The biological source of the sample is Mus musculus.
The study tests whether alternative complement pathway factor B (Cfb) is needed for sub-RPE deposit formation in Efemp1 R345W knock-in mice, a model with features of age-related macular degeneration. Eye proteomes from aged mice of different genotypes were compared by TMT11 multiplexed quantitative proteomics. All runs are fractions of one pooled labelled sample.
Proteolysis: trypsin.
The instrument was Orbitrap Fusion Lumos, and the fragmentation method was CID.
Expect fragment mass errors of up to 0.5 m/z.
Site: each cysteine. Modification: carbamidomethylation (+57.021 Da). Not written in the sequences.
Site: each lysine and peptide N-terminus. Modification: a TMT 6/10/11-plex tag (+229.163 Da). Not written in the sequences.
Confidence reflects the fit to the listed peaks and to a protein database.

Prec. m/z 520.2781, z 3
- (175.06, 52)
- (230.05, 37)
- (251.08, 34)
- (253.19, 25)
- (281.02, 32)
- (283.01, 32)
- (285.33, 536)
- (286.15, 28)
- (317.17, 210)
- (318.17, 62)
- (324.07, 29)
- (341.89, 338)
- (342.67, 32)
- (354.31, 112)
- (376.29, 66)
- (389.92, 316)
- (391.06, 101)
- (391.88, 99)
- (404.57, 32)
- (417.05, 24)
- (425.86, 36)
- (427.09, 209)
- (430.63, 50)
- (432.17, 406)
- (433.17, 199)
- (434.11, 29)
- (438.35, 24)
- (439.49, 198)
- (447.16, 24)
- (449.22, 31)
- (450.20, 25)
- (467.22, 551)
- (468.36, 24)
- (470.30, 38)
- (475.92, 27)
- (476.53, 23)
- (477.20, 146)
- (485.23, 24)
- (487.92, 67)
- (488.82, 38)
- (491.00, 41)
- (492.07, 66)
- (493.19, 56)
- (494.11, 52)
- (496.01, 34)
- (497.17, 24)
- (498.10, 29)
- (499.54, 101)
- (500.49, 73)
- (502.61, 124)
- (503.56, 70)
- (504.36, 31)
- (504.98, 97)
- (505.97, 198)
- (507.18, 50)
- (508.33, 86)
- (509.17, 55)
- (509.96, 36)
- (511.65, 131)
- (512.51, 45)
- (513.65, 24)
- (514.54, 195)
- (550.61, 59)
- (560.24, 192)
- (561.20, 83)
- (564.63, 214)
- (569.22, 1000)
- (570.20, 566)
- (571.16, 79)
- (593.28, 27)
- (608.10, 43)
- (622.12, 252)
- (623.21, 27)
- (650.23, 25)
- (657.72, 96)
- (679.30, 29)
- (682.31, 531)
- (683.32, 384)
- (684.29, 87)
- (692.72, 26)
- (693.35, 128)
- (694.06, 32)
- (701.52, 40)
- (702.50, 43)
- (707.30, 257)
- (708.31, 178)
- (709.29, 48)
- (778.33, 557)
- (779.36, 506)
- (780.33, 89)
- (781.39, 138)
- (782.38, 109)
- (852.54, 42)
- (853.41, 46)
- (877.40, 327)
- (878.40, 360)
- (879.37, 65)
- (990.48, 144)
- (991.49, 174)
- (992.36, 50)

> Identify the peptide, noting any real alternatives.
{"DGTGFAVIHDAAR": "99%"}

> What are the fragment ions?
y1: 175.06
y3: 317.17
y6^2: 341.89
b5^2: 354.31
b6^2: 389.92
y8^2: 427.09
y4: 432.17
b7^2: 439.49
b3-H2O: 485.23
precursor-H2O^3: 514.54
b4: 560.24
b4 iso1: 561.20
b9^2: 564.63
y5: 569.22
b10^2: 622.12
b11^2: 657.72
y6: 682.31
b12^2: 693.35
b5: 707.30
b6: 778.33
y7: 781.39
b7: 877.40
b8: 990.48